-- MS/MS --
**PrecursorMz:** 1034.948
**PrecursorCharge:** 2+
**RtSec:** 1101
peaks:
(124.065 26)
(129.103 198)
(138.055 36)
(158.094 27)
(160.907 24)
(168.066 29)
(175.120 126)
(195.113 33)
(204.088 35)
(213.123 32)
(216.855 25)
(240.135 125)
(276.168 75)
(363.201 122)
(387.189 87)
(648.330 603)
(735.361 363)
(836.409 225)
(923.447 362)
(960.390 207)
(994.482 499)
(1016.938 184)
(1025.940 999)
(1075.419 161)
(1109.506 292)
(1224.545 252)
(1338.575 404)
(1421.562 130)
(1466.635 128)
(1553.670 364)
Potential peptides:
#1 KEEESQNDDASTSPSTSTR - 99%
Molecular formula: C79H129N25O40 | Share of listed intensity explained: 90% | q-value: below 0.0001 | Neutral mass: 2067.881 Da | Order not fixed by the main ion series: K1-E3, P14-T16
Labelled peaks:
* 158.094 = y1-NH3
* 175.120 = y1
* 240.135 = b2-H2O
* 276.168 = y2
* 363.201 = y3
* 387.189 = b3
* 648.330 = y6
* 735.361 = y7
* 836.409 = y8
* 923.447 = y9
* 960.390 = b8
* 994.482 = y10
* 1025.940 = prec-H2O(2+)
* 1075.419 = b9
* 1109.506 = y11
* 1224.545 = y12
* 1338.575 = y13
* 1421.562 = b13
* 1466.635 = y14
* 1553.670 = y15

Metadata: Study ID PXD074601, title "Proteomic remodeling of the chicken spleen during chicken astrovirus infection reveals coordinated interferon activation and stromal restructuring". Sample origin: Gallus gallus. Sample conditions: strain: specific-pathogen-free White Leghorn; material: spleen; time: 4 days post-infection. The peptides result from digestion with trypsin. Mass spectrometer: Q Exactive.